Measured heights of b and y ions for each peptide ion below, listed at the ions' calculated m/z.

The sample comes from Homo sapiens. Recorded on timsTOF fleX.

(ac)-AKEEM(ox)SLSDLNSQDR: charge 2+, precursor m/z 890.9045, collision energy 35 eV
734.30 752 b6
847.39 271 b7
847.39 900 y7
934.42 999 y8
1410.62 432 y12

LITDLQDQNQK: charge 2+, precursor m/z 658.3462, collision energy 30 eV
389.21 309 y3
443.25 609 b4
517.27 81 y4
556.33 89 b5
632.30 999 y5
684.39 309 b6
760.36 106 y6
873.44 244 y7
988.47 219 y8
1089.52 593 y9
1202.60 89 y10

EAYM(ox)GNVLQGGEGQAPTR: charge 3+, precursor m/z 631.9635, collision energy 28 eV
364.15 117 b3
373.22 752 y3
408.20 674 y8²⁺
500.74 778 y10²⁺
568.21 908 b5
572.32 856 y5
629.34 480 y6
682.25 298 b6
758.38 882 y7
781.32 752 b7
815.40 740 y8
872.42 350 y9
894.40 999 b8
1000.48 467 y10
1322.57 130 b13

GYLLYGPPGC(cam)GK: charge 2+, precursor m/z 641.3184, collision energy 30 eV
334.18 476 b3
364.16 401 y3
421.19 980 y4
447.26 364 b4
518.24 560 y5
610.32 420 b5
615.29 971 y6
667.34 691 b6
672.31 934 y7
835.38 999 y8
948.46 532 y9
1061.54 551 y10
1078.50 392 b10

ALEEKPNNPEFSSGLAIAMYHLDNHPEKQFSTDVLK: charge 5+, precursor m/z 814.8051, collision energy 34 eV
260.20 247 y2
314.17 628 b3
443.21 721 b4
469.25 577 y8²⁺
474.29 731 y4
561.77 783 b10²⁺
571.31 443 b5
575.34 721 y5
635.31 598 b11²⁺
646.35 824 y11²⁺
662.37 587 y6
714.88 381 y12²⁺
750.85 947 b14²⁺
771.90 505 y13²⁺
782.40 391 b7
807.39 773 b15²⁺
809.44 103 y7
829.41 865 y14²⁺
896.45 752 b8
899.45 422 b17²⁺
954.48 463 y16²⁺
1000.49 773 b19²⁺
1036.02 999 y17²⁺
1101.54 598 y18²⁺
1122.54 484 b10
1137.05 505 y19²⁺
1193.60 381 y20²⁺
1229.12 649 y21²⁺
1285.66 783 y22²⁺
1291.69 247 y11
1314.17 299 y23²⁺

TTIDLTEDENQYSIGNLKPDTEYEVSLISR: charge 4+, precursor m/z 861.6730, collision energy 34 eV
375.24 400 y3
431.21 771 b4
483.77 989 y8²⁺
488.32 695 y4
544.30 695 b5
575.35 894 y5
645.35 542 b6
674.42 752 y6
704.85 86 y12²⁺
768.90 752 y13²⁺
774.39 314 b7
803.46 514 y7
882.46 476 y15²⁺
889.41 200 b8
910.97 599 y16²⁺
966.53 400 y8
967.52 999 y17²⁺
1011.03 761 y18²⁺
1018.46 86 b9
1018.49 314 b18²⁺
1092.56 676 y19²⁺
1132.50 409 b10
1213.61 771 y21²⁺
1239.58 476 b22²⁺
1260.56 704 b11
1311.64 447 y11
1321.11 523 b23²⁺
1385.63 561 b24²⁺
1510.65 590 b13

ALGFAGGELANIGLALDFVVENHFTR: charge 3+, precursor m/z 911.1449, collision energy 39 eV
242.15 196 b3
389.22 351 b4
423.24 277 y3
451.73 330 y7²⁺
460.26 318 b5
501.26 379 y8²⁺
517.28 159 b6
560.29 257 y4
574.30 163 b7
632.31 330 y10²⁺
674.34 314 y5
688.85 200 y11²⁺
703.34 208 b8
780.91 224 y13²⁺
803.38 228 y6
809.42 314 y14²⁺
816.43 90 b9
865.96 306 y15²⁺
887.46 188 b10
902.45 334 y7
922.99 306 y16²⁺
958.50 999 y17²⁺
1001.51 37 b11
1001.52 45 y8
1015.05 469 y18²⁺
1079.57 135 y19²⁺
1108.08 322 y20²⁺
1114.59 102 b12
1136.59 722 y21²⁺
1148.58 37 y9
1155.10 159 b23²⁺
1171.61 77 b13
1172.11 583 y22²⁺
1228.63 171 b24²⁺
1245.64 281 y23²⁺
1263.61 208 y10
1274.15 163 y24²⁺
1284.69 41 b14
1376.70 98 y11
1447.73 155 y12
1560.82 45 y13
1617.84 192 y14

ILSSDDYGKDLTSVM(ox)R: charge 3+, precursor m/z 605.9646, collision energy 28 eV
604.30 709 b11²⁺
609.30 259 y5
722.39 92 y6
751.84 519 y13²⁺
795.36 999 y14²⁺
851.90 549 y15²⁺
1022.53 328 y9
1094.50 69 b10